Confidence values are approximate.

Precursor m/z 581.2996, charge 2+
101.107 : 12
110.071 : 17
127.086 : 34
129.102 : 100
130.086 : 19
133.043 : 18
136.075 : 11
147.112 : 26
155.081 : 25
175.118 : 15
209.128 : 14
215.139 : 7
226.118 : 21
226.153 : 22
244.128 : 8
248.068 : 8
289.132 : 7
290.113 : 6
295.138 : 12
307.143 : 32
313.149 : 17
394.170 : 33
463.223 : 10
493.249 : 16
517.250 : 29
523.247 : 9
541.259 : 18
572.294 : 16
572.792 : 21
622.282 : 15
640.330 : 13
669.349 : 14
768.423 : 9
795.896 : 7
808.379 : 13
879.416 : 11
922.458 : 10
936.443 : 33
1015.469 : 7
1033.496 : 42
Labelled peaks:
| m/z | ion |
|---|---|
| 101.107 | K immonium |
| 129.102 | y1-H2O |
| 130.086 | y1-NH3 |
| 133.043 | C(cam) immonium |
| 147.112 | y1 |
| 226.118 | int. PGA |
| 289.132 | y2-H2O |
| 290.113 | y2-NH3 |
| 307.143 | y2 |
| 313.149 | int. PGAS |
| 394.170 | y3 |
| 493.249 | y4 |
| 523.247 | b6-H2O |
| 541.259 | b6 |
| 572.294 | prec-H2O²⁺ |
| 572.792 | prec-NH3²⁺ |
| 669.349 | b7 |
| 768.423 | b8 |
| 1015.469 | b10 |
Proposed sequence: Q(+0.98)PGASVKVSC(+57.02)K
Assignment confidence: 65%
Alternatives: -
Measured neutral mass: 1160.585 Da

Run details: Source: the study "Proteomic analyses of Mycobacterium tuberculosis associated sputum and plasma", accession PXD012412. The study covers Mycobacterium tuberculosis and Homo sapiens. Recorded for this sample: extract: FASP tryptic digest. Proteins were proteolysed with trypsin. Fragmentation was carried out by HCD, with Q Exactive as the instrument.